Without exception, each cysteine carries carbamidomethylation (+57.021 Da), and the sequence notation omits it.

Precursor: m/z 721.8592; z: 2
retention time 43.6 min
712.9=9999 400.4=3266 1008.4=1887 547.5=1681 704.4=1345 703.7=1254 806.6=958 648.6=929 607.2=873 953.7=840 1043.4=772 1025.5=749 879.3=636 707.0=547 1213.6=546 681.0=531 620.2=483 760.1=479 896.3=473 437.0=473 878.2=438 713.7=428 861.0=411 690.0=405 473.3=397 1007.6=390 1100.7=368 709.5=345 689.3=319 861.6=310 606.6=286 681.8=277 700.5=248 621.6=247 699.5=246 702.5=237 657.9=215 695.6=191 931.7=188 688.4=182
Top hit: QTLM(+15.99)FSATFPQR
Confidence: 99%
Mods: oxidation on M4
Theoretical neutral mass: 1441.7024 Da
Intensity explained: 60%
Bond coverage: 7 of 11
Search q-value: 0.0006
Taxon: Trypanosoma brucei
Order taken from the database: Q1-T2, S6-A7, P10-R12
Interpreted peaks: 400.4: y3, 547.5: y4, 648.6: y5, 806.6: y7, 953.7: y8, 1100.7: y9, 1213.6: y10, 607.2: y10++, 702.5: y6-NH3, 473.3: b4-NH3, 1025.5: b9-H2O, 712.9: p-H2O++

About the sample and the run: The sample under study is from Trypanosoma brucei. Sample details: material: bloodstream-form cells, affinity-purified protein complexes; extract: tandem affinity purification eluate. Enzymatic digestion was performed using trypsin. Spectra from LTQ Orbitrap, fragmentation method CID. The fragment scans are low resolution (about ±0.5 m/z).